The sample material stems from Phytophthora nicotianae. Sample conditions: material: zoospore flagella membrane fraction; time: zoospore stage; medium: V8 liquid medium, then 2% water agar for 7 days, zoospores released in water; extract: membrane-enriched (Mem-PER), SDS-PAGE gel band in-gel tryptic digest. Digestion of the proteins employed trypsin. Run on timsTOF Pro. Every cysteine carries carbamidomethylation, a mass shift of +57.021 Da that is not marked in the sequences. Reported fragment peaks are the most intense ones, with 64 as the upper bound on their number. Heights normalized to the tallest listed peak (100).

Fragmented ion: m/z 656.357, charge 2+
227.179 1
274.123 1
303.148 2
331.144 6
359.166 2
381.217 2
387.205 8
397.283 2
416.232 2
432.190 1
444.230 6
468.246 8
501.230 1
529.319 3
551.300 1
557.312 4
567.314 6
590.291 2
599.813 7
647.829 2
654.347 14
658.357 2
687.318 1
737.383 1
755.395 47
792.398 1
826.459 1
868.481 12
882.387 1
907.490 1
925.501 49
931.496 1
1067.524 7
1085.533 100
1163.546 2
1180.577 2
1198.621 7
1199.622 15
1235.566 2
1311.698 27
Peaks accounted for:
381.217  y3
468.246  y4
567.314  y5
654.347  y6
755.395  y7
868.481  y8
925.501  y9
1085.533  y10
1198.621  y11
599.813  y11^2
227.179  b2
387.205  b3
444.230  b4
557.312  b5
658.357  b6
931.496  b9
737.383  y7-H2O
907.490  y9-H2O
1067.524  y10-H2O
826.459  b8-H2O
416.232  a4
529.319  a5
1311.698  parent
274.123  int. LC
331.144  int. LCG
432.190  int. CGIT
Peptide: ILCGITSVSFSK
Probability correct: 99%
Modified residues: only the fixed ones
Elemental formula: C58H98N14O18S
Calculated mass: 1310.6904 Da
Intensity explained: 90%
Bond coverage: 9 of 11
Measured neutral mass: 1310.699 Da